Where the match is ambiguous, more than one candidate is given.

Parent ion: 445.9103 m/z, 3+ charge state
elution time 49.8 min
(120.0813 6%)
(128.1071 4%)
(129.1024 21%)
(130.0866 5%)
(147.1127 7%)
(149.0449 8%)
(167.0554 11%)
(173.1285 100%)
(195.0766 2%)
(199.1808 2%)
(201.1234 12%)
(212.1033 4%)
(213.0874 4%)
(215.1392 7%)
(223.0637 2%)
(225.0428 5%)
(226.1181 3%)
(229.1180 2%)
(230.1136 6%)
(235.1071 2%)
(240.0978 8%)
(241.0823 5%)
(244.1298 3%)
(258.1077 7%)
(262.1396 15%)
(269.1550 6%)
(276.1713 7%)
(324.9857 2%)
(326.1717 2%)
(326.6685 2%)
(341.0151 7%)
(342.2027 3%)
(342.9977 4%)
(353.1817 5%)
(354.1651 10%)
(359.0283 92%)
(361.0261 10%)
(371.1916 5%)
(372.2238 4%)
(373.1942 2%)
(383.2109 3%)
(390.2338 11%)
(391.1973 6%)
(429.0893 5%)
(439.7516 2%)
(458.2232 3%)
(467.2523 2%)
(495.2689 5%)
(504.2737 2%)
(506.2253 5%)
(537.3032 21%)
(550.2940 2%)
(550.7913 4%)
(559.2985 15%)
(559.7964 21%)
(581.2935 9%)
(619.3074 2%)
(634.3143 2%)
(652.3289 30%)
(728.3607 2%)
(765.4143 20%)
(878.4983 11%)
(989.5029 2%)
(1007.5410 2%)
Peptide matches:
#1 SLQELLDFKDK (99%)
Modifications: none | Elemental formula: C60H98N14O20 | Monoisotopic mass: 1334.7082 Da | Mass error: +0.7 ppm | Intensity explained: 64% | Backbone bonds with an ion: 9 of 10 | Residues the ladder does not order: S1-L2
Fragment annotation: 120.0813 is Imm-F, 129.1024 is y1-18, 130.0866 is y1-17, 147.1127 is y1, 173.1285 is a2, 201.1234 is b2, 229.1180 is internal LD, 230.1136 is internal QE-28, 240.0978 is internal QE-18, 244.1298 is y2-18, 258.1077 is internal QE, 262.1396 is y2, 269.1550 is y4^2+, 276.1713 is internal FK, 326.6685 is y5^2+, 342.2027 is internal LLD, 353.1817 is internal LQE-18, 371.1916 is internal LQE, 372.2238 is y3-18, 383.2109 is y6^2+, 390.2338 is y3, 391.1973 is internal DFK, 439.7516 is y7^2+, 458.2232 is b4, 495.2689 is y8-18^2+, 504.2737 is y8^2+, 506.2253 is internal DFKD, 537.3032 is y4, 559.2985 is y9-18^2+, 559.7964 is y9-18^2+ isotope, 634.3143 is y5-18, 652.3289 is y5, 765.4143 is y6, 878.4983 is y7, 1007.5410 is y8

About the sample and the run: The sample was taken from Homo sapiens. Frag. method: HCD.